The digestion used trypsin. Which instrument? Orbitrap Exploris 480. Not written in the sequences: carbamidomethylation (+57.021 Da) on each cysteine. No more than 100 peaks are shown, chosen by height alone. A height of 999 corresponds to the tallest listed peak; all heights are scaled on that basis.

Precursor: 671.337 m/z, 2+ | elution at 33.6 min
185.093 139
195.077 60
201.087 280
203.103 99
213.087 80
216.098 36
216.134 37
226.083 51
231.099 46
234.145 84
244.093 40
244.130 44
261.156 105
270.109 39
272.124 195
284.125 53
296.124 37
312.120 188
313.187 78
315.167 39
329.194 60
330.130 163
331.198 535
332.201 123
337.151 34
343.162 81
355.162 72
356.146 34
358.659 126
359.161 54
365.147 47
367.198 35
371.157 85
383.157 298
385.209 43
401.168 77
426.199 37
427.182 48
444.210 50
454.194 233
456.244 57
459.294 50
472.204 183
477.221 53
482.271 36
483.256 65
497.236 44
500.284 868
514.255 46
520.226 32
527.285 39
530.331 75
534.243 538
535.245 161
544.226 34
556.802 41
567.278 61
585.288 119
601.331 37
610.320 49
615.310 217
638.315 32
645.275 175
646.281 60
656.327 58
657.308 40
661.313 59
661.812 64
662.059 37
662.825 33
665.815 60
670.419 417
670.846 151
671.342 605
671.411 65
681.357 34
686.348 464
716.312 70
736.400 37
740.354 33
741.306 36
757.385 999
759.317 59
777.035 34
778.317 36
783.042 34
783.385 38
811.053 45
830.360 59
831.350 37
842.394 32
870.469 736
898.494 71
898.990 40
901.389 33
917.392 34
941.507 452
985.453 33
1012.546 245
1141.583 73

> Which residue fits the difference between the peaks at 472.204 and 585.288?
Subtraction gives 113.084, which matches the residue mass of leucine or isoleucine (L/I) (113.084).

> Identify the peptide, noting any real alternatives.
* EAEAALAADPAANK (confidence 99%)

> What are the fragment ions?
185.093: internal DP-CO | 201.087: b2+ | 213.087: internal DP | 244.130: y2-NH3+ | 261.156: y2+ | 272.124: internal AEA | 284.125: internal ADP | 312.120: b3-H2O+ | 315.167: y3-NH3+ | 330.130: b3+ | 343.162: internal AEAA | 355.162: internal AADP | 383.157: b4-H2O+ | 385.209: internal EAAL | 401.168: b4+ | 444.210: a5+ | 454.194: b5-H2O+ | 472.204: b5+ | 483.256: y5-NH3+ | 500.284: y5+ | 567.278: b6-H2O+ | 585.288: b6+ | 615.310: y6+ | 638.315: b7-H2O+ | 656.327: b7+ | 662.825: precursor-NH3++ | 686.348: y7+ | 740.354: y8-NH3+ | 757.385: y8+ | 842.394: b9+ | 870.469: y9+ | 941.507: y10+ | 1012.546: y11+ | 1141.583: y12+

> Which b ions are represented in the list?
b2, b3, b4, b5, b6, b7 and b9.

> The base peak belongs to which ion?
The ion at m/z 757.385 is y8+, corresponding to the last 8 residues (AADPAANK), charge 1+.

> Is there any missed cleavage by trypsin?
The peptide contains none.